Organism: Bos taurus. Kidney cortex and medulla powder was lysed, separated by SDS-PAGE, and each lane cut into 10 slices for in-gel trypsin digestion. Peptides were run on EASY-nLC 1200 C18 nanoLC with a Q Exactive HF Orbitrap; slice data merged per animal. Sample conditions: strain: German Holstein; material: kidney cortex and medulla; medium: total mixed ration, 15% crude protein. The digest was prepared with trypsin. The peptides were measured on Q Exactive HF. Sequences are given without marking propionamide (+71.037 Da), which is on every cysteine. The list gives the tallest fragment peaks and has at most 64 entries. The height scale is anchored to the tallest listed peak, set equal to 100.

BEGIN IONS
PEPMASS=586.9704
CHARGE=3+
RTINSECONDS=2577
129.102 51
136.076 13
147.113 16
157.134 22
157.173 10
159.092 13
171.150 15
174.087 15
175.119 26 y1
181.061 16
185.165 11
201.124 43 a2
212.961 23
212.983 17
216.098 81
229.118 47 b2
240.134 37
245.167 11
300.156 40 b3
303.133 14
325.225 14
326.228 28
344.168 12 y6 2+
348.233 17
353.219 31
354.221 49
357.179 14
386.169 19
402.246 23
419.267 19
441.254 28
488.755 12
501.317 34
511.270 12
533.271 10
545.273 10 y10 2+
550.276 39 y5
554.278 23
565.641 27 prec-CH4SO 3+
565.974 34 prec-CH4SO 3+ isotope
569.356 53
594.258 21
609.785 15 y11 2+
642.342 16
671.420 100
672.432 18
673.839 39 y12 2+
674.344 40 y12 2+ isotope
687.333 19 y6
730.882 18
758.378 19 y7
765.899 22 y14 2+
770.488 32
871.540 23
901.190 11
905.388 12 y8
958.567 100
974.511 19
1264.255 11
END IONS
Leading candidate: VEAIKEALM(+15.99)AHGFGNR
Match probability: 99%
Other possibilities: n/a
Calculated monoisotopic mass: 1757.8883 Da
Share of listed intensity explained: 28%
From protein: Delta-aminolevulinic acid dehydratase (ALAD, Q58DK5)
Organism: Bos taurus
Order taken from the database: V1-E2, A7-L8, G12-N15